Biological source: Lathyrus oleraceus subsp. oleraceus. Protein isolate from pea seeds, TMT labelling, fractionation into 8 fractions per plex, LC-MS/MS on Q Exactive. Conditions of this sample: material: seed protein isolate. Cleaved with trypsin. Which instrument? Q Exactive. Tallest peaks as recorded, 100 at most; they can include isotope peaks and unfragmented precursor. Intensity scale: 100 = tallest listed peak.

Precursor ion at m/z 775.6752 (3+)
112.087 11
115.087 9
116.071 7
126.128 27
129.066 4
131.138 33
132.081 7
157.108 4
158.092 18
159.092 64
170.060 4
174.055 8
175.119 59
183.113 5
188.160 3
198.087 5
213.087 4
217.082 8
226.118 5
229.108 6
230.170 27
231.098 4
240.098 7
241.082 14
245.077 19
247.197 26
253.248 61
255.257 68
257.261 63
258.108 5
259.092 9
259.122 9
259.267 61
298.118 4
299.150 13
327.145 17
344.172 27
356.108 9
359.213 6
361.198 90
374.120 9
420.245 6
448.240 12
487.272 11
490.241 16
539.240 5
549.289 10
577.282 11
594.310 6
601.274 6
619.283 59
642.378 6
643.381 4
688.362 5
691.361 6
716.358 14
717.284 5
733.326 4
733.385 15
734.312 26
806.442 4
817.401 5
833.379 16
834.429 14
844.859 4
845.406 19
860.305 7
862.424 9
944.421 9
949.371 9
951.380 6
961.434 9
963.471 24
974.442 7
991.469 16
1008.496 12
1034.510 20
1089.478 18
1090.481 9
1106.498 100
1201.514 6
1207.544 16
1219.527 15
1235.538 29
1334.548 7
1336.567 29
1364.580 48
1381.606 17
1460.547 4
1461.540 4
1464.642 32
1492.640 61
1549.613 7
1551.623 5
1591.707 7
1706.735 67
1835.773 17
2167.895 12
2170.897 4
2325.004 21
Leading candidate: [TMT6plex]-W[Dioxidation]EREEDEEQVDEEWR
Match probability: 0.90
Competing matches: n/a
Mods: a TMT 6/10/11-plex tag on the N-terminus and dioxidation on W1 | Monoisotopic mass: 2324.0032 Da | Explained intensity: 67% | Bond coverage: 14 of 14 | Residues the ladder does not order: none
Ion assignments: 175.119 y1 +R; 361.198 y2 +W; 490.241 y3 +E; 619.283 y4 +E; 734.312 y5 +D; 833.379 y6 +V; 961.434 y7 +Q; 1219.527 y9 +EE; 1334.548 y10 +D; 448.240 b1 +[TMT6plex]-W[Dioxidation]; 577.282 b2 +E; 733.385 b3 +R; 862.424 b4 +E; 991.469 b5 +E; 1106.498 b6 +D; 1235.538 b7 +E; 1364.580 b8 +E; 1492.640 b9 +Q; 1591.707 b10 +V; 1706.735 b11 +D; 1835.773 b12 +E; 157.108 y1-H2O; 158.092 y1-NH3; 344.172 y2-NH3; 601.274 y4-H2O; 717.284 y5-NH3; 1201.514 y9-H2O; 716.358 b3-NH3; 845.406 b4-NH3; 974.442 b5-NH3; 1089.478 b6-NH3; 844.859 b11-H2O²⁺; 420.245 a1; 549.289 a2; 834.429 a4; 963.471 a5; 1207.544 a7; 1464.642 a9; 2325.004 precursor; 217.082 ED-CO internal; 231.098 EE-CO internal; 240.098 EQ-H2O internal; 241.082 EE-H2O internal; 245.077 ED internal; 258.108 EQ internal; 259.092 EE internal; 356.108 EED-H2O internal; 374.120 EED internal; 112.087 imm(R-NH3); 159.092 imm(W); 230.170 intact tag; 126.128 tag reporter; 131.138 tag reporter; 1090.481 b6-NH3 isotope